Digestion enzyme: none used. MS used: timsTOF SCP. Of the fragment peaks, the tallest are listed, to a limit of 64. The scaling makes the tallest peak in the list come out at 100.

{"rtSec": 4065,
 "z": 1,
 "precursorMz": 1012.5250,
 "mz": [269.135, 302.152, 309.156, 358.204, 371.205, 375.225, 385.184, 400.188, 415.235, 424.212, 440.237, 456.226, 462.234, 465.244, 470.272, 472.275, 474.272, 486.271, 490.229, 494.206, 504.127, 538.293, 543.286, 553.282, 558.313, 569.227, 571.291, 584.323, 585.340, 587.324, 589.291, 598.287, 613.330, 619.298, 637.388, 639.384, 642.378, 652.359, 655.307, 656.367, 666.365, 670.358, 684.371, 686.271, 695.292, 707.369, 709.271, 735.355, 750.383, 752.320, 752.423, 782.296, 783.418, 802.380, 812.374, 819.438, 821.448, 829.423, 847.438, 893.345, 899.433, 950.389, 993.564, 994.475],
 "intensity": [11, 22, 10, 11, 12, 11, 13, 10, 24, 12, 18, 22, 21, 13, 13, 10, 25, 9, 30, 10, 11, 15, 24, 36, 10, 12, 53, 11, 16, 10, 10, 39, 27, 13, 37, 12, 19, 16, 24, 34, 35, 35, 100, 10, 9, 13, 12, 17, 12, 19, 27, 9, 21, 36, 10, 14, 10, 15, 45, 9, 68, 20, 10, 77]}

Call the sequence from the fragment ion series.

From precursor m/z 1012.5250 and charge 1+, the neutral mass comes to 1011.518 Da.

y fragments, read from the C-terminus, starting with one water and one proton (19.018):
y? 400.188: +381.170 = unidentified residues
y? 598.287: +198.099 = a gap (could be P + T, in either order)
y? 655.307: +57.020 = G
y? 802.380: +147.073 = F
y? 899.433: +97.053 = P
Intact peptide (MH+) less the final y ion: 113.09 = L/I

b series, reading in from the N-terminus, initial value a proton (1.007):
b? 415.235: +414.228 = unidentified residues
b? 613.330: +198.095 = a gap (could be P + T, in either order)
b? 684.371: +71.041 = A
b? 847.438: +163.067 = Y
MH+ minus water minus the last b ion: 147.08 = F

That gives LPFG(198.095 Da)AYF; these steps do not settle the rest. Leu and Ile weigh the same, so both are written L.

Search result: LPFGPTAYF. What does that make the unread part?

198.095 Da is PT, whose residues add up to 198.100.
Its calculated mass is 1011.507 Da, and the precursor gives 1011.518.

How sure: 99%
Annotated peaks:
ion	m/z
b7	684.371
y8	899.433
internal-PFGPTA	571.291
b8	847.438
y5	598.287
y7	802.380
b7-H2O	666.365
b6	613.330
y6	655.307
b4	415.235
internal-PFG	302.152
a6	585.340
b8-H2O	829.423
a8	819.438
y3	400.188